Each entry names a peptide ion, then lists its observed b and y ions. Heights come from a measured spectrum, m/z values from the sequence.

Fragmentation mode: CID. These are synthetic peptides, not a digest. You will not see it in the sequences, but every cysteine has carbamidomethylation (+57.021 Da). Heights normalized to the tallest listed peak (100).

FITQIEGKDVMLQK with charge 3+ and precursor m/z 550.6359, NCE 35
m/z:261.160 | I:6 | ion:b2
m/z:275.171 | I:1 | ion:y2
m/z:309.686 | I:1 | ion:y5^2
m/z:362.207 | I:1 | ion:b3
m/z:367.199 | I:1 | ion:y6^2
m/z:388.255 | I:1 | ion:y3
m/z:459.758 | I:8 | ion:y8^2
m/z:490.266 | I:1 | ion:b4
m/z:516.772 | I:2 | ion:b9^2
m/z:519.296 | I:6 | ion:y4
m/z:524.279 | I:2 | ion:y9^2
m/z:580.821 | I:2 | ion:y10^2
m/z:603.350 | I:1 | ion:b5
m/z:618.364 | I:1 | ion:y5
m/z:631.826 | I:1 | ion:b11^2
m/z:644.850 | I:4 | ion:y11^2
m/z:688.368 | I:1 | ion:b12^2
m/z:695.374 | I:100 | ion:y12^2
m/z:733.391 | I:17 | ion:y6
m/z:751.916 | I:4 | ion:y13^2
m/z:789.414 | I:1 | ion:b7
m/z:917.509 | I:1 | ion:b8
m/z:1032.536 | I:1 | ion:b9
m/z:1047.550 | I:1 | ion:y9
m/z:1131.604 | I:1 | ion:b10
m/z:1160.634 | I:1 | ion:y10
m/z:1262.645 | I:1 | ion:b11
m/z:1375.729 | I:1 | ion:b12

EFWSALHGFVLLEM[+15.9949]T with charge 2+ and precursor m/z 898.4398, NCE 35
m/z:267.101 | I:3 | ion:y2
m/z:277.118 | I:2 | ion:b2
m/z:396.144 | I:11 | ion:y3
m/z:436.208 | I:1 | ion:b7^2
m/z:463.198 | I:1 | ion:b3
m/z:464.719 | I:1 | ion:b8^2
m/z:509.228 | I:16 | ion:y4
m/z:538.253 | I:3 | ion:b9^2
m/z:550.230 | I:2 | ion:b4
m/z:587.788 | I:2 | ion:b10^2
m/z:588.310 | I:1 | ion:y10^2
m/z:621.267 | I:3 | ion:b5
m/z:622.312 | I:22 | ion:y5
m/z:644.330 | I:3 | ion:b11^2
m/z:667.345 | I:3 | ion:y12^2
m/z:700.872 | I:4 | ion:b12^2
m/z:721.380 | I:10 | ion:y6
m/z:734.351 | I:7 | ion:b6
m/z:760.384 | I:6 | ion:y13^2
m/z:765.393 | I:10 | ion:b13^2
m/z:838.911 | I:100 | ion:b14^2
m/z:868.448 | I:32 | ion:y7
m/z:871.410 | I:24 | ion:b7
m/z:925.470 | I:9 | ion:y8
m/z:928.431 | I:1 | ion:b8
m/z:1062.529 | I:3 | ion:y9
m/z:1075.500 | I:14 | ion:b9
m/z:1174.568 | I:49 | ion:b10
m/z:1175.613 | I:24 | ion:y10
m/z:1246.650 | I:2 | ion:y11
m/z:1287.652 | I:44 | ion:b11
m/z:1333.682 | I:3 | ion:y12
m/z:1400.736 | I:48 | ion:b12
m/z:1519.761 | I:1 | ion:y13
m/z:1529.779 | I:16 | ion:b13
m/z:1676.814 | I:1 | ion:b14

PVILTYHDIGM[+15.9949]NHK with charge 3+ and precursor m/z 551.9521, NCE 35
m/z:197.128 | I:9 | ion:b2
m/z:273.129 | I:1 | ion:y4^2
m/z:284.172 | I:1 | ion:y2
m/z:310.213 | I:5 | ion:b3
m/z:358.181 | I:1 | ion:y6^2
m/z:398.215 | I:1 | ion:y3
m/z:412.737 | I:3 | ion:b7^2
m/z:415.695 | I:2 | ion:y7^2
m/z:423.297 | I:2 | ion:b4
m/z:470.250 | I:8 | ion:b8^2
m/z:484.224 | I:3 | ion:y8^2
m/z:524.344 | I:4 | ion:b5
m/z:526.792 | I:1 | ion:b9^2
m/z:545.250 | I:2 | ion:y4
m/z:555.303 | I:1 | ion:b10^2
m/z:565.756 | I:3 | ion:y9^2
m/z:602.271 | I:5 | ion:y5
m/z:616.280 | I:11 | ion:y10^2
m/z:672.822 | I:13 | ion:y11^2
m/z:685.842 | I:1 | ion:b12^2
m/z:687.408 | I:1 | ion:b6
m/z:715.356 | I:4 | ion:y6
m/z:729.364 | I:100 | ion:y12^2
m/z:754.372 | I:3 | ion:b13^2
m/z:778.898 | I:14 | ion:y13^2
m/z:824.466 | I:1 | ion:b7
m/z:830.383 | I:4 | ion:y7
m/z:939.493 | I:1 | ion:b8
m/z:967.441 | I:1 | ion:y8
m/z:1052.578 | I:1 | ion:b9
m/z:1109.599 | I:1 | ion:b10
m/z:1130.505 | I:1 | ion:y9
m/z:1231.552 | I:1 | ion:y10
m/z:1256.634 | I:1 | ion:b11
m/z:1370.677 | I:1 | ion:b12

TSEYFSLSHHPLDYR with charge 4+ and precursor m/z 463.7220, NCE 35
m/z:175.119 | I:1 | ion:y1
m/z:189.087 | I:13 | ion:b2
m/z:227.108 | I:1 | ion:y3^2
m/z:313.159 | I:1 | ion:y7^3
m/z:318.130 | I:2 | ion:b3
m/z:332.177 | I:25 | ion:y5^2
m/z:338.182 | I:41 | ion:y2
m/z:342.170 | I:7 | ion:y8^3
m/z:379.865 | I:8 | ion:y9^3
m/z:397.181 | I:2 | ion:b10^3
m/z:400.706 | I:5 | ion:y6^2
m/z:408.876 | I:16 | ion:y10^3
m/z:429.532 | I:1 | ion:b11^3
m/z:453.209 | I:12 | ion:y3
m/z:457.898 | I:2 | ion:y11^3
m/z:469.236 | I:4 | ion:y7^2
m/z:481.193 | I:5 | ion:b4
m/z:512.752 | I:100 | ion:y8^2
m/z:526.738 | I:1 | ion:b9^2
m/z:566.293 | I:4 | ion:y4
m/z:569.294 | I:12 | ion:y9^2
m/z:595.267 | I:10 | ion:b10^2
m/z:612.810 | I:28 | ion:y10^2
m/z:628.261 | I:4 | ion:b5
m/z:643.794 | I:1 | ion:b11^2
m/z:686.344 | I:15 | ion:y11^2
m/z:700.336 | I:1 | ion:b12^2
m/z:715.293 | I:4 | ion:b6
m/z:757.849 | I:2 | ion:b13^2
m/z:767.875 | I:7 | ion:y12^2
m/z:800.405 | I:4 | ion:y6
m/z:828.377 | I:1 | ion:b7
m/z:832.397 | I:1 | ion:y13^2
m/z:839.381 | I:1 | ion:b14^2
m/z:915.409 | I:1 | ion:b8
m/z:1024.496 | I:1 | ion:y8
m/z:1052.468 | I:1 | ion:b9
m/z:1189.527 | I:1 | ion:b10

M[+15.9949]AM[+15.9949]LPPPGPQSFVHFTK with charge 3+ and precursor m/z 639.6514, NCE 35
m/z:219.080 | I:2 | ion:b2
m/z:248.160 | I:1 | ion:y2
m/z:316.182 | I:1 | ion:y5^2
m/z:366.115 | I:9 | ion:b3
m/z:389.716 | I:1 | ion:y6^2
m/z:395.229 | I:1 | ion:y3
m/z:433.232 | I:1 | ion:y7^2
m/z:479.199 | I:8 | ion:b4
m/z:497.261 | I:1 | ion:y8^2
m/z:532.288 | I:1 | ion:y4
m/z:545.788 | I:5 | ion:y9^2
m/z:574.298 | I:1 | ion:y10^2
m/z:576.252 | I:2 | ion:b5
m/z:622.825 | I:3 | ion:y11^2
m/z:631.356 | I:1 | ion:y5
m/z:671.351 | I:8 | ion:y12^2
m/z:673.305 | I:1 | ion:b6
m/z:719.878 | I:100 | ion:y13^2
m/z:770.358 | I:1 | ion:b7
m/z:776.420 | I:23 | ion:y14^2
m/z:778.425 | I:1 | ion:y6
m/z:827.379 | I:2 | ion:b8
m/z:835.397 | I:1 | ion:b15^2
m/z:849.937 | I:16 | ion:y15^2
m/z:865.457 | I:3 | ion:y7
m/z:885.456 | I:3 | ion:y16^2
m/z:885.921 | I:3 | ion:b16^2
m/z:924.432 | I:1 | ion:b9
m/z:993.515 | I:1 | ion:y8
m/z:1052.490 | I:1 | ion:b10
m/z:1090.568 | I:1 | ion:y9
m/z:1139.522 | I:1 | ion:b11
m/z:1147.589 | I:1 | ion:y10
m/z:1244.642 | I:1 | ion:y11
m/z:1286.591 | I:1 | ion:b12
m/z:1341.695 | I:1 | ion:y12
m/z:1385.659 | I:1 | ion:b13
m/z:1438.748 | I:1 | ion:y13

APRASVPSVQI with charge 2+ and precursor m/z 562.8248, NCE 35
m/z:169.097 | I:1 | ion:b2
m/z:242.137 | I:15 | ion:b5^2
m/z:260.160 | I:18 | ion:y2
m/z:325.198 | I:1 | ion:b3
m/z:340.198 | I:1 | ion:b7^2
m/z:359.229 | I:2 | ion:y3
m/z:383.714 | I:1 | ion:b8^2
m/z:396.235 | I:3 | ion:b4
m/z:433.248 | I:18 | ion:b9^2
m/z:446.261 | I:4 | ion:y4
m/z:483.267 | I:11 | ion:b5
m/z:497.277 | I:100 | ion:b10^2
m/z:527.306 | I:2 | ion:y10^2
m/z:543.314 | I:69 | ion:y5
m/z:582.336 | I:81 | ion:b6
m/z:642.382 | I:2 | ion:y6
m/z:679.389 | I:2 | ion:b7
m/z:729.414 | I:1 | ion:y7
m/z:766.421 | I:7 | ion:b8
m/z:800.451 | I:1 | ion:y8
m/z:865.489 | I:56 | ion:b9
m/z:956.552 | I:1 | ion:y9
m/z:993.548 | I:3 | ion:b10